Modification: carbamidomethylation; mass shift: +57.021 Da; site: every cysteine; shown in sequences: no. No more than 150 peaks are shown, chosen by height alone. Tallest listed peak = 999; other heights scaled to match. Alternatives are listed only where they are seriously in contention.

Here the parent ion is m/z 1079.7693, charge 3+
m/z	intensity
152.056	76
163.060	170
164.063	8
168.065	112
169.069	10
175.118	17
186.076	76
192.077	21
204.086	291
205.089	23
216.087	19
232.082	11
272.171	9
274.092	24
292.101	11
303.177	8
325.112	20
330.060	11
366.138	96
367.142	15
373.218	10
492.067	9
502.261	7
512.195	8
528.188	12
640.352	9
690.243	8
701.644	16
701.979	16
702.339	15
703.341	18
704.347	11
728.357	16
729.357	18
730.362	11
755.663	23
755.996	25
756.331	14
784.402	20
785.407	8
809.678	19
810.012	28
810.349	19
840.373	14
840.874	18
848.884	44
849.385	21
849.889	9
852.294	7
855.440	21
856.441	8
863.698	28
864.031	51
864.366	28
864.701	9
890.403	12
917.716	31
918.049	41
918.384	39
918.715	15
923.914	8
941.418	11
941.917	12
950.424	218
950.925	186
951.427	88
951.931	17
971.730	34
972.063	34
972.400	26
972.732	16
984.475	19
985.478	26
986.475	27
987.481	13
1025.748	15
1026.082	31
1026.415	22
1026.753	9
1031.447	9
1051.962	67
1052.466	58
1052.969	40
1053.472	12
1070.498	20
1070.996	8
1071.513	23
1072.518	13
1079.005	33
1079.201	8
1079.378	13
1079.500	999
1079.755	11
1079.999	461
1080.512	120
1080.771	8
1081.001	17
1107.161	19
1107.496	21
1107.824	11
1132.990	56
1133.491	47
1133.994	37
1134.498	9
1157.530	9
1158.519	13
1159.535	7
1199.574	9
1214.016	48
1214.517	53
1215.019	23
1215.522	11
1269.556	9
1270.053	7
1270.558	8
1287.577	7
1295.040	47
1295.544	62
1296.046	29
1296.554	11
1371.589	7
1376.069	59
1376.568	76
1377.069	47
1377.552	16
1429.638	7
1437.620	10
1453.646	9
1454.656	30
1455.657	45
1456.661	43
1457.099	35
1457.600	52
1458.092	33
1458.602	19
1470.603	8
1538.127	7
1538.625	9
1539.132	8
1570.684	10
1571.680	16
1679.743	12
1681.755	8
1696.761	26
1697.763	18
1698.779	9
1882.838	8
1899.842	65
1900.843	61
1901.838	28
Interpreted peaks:
204.086  oxonium HexNAc
950.424  Y1++
950.925  Y1++ M+1
168.065  oxonium HexNAc-2H2O
366.138  oxonium HexHexNAc
951.427  Y1++ M+2
186.076  oxonium HexNAc-H2O
1051.962  Y2++
1899.842  Y1
1295.544  Y5++ M+1
1900.843  Y1 M+1
1052.466  Y2++ M+1
1132.990  Y3++
1214.517  Y4++ M+1
864.031  Y5+++ M+1
1214.016  Y4++
1133.491  Y3++ M+1
1295.040  Y5++
848.884  Y0++
1052.969  Y2++ M+2
1133.994  Y3++ M+2
1296.046  Y5++ M+2
863.698  Y5+++
1901.838  Y1 M+2
810.012  Y4+++ M+1
864.366  Y5+++ M+2
1696.761  Y0
755.996  Y3+++ M+1
1215.019  Y4++ M+2
1071.513  y10
205.089  oxonium HexNAc M+1
755.663  Y3+++
849.385  Y0++ M+1
855.440  y8
984.475  y9
810.349  Y4+++ M+2
809.678  Y4+++
1697.763  Y0 M+1
951.931  Y1++ M+3
175.118  y1
701.979  Y2+++ M+1
701.644  Y2+++
367.142  oxonium HexHexNAc M+1
756.331  Y3+++ M+2
1072.518  y10 M+1
1053.472  Y2++ M+3
528.188  oxonium Hex2HexNAc
1215.522  Y4++ M+3
1296.554  Y5++ M+3
169.069  oxonium HexNAc-2H2O M+1
1199.574  y11
1698.779  Y0 M+2
864.701  Y5+++ M+3
849.889  Y0++ M+2
1134.498  Y3++ M+3
303.177  y2
856.441  y8 M+1
Leading candidate: GYYNQSEGGSHTIQR plus an N-glycan near 1541 Da; its composition is open, probability 90%

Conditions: The protease used was trypsin. Fragmentation mode: HCD.